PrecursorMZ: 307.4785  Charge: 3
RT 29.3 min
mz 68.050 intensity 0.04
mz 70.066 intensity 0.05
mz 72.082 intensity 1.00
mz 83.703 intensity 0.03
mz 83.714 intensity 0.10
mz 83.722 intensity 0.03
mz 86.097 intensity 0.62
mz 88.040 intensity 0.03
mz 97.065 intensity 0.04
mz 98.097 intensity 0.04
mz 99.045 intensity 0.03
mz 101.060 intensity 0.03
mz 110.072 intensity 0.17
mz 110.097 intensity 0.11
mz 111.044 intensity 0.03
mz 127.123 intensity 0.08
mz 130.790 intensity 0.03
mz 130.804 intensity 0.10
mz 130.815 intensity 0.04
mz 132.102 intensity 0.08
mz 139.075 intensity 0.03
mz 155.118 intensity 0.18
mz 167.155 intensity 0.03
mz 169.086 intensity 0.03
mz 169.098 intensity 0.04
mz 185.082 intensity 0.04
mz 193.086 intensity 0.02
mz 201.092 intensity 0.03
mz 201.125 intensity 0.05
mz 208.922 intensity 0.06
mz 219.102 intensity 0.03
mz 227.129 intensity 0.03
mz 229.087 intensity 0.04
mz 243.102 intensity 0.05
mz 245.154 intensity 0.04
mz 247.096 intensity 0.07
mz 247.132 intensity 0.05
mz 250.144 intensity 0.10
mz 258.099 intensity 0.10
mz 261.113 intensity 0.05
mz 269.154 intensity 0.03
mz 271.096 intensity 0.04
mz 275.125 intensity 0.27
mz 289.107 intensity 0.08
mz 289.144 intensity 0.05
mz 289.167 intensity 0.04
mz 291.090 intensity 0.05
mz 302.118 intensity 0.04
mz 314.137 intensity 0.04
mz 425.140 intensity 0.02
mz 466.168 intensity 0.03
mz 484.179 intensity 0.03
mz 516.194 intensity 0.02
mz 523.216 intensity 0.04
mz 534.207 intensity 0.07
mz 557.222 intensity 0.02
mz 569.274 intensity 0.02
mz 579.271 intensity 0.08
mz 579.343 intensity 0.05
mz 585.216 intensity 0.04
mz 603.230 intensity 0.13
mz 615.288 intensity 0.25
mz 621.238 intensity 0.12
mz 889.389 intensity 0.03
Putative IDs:
1. DVEDGSVSL | favoured, 75%
Peak labels: 72.082 is imm. V, 86.097 is imm. L/I, 88.040 is a1, 132.102 is y1, 201.125 is y2-H2O, 516.194 is b5, 585.216 is b6-H2O, 603.230 is b6

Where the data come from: Material from Homo sapiens was analysed. Sample details: material: leukemic blasts; clinical group: acute myeloid leukemia; extract: MHC class I peptides. The peptides under study were measured in the absence of a protease digestion step. Acquired on Q Exactive HF.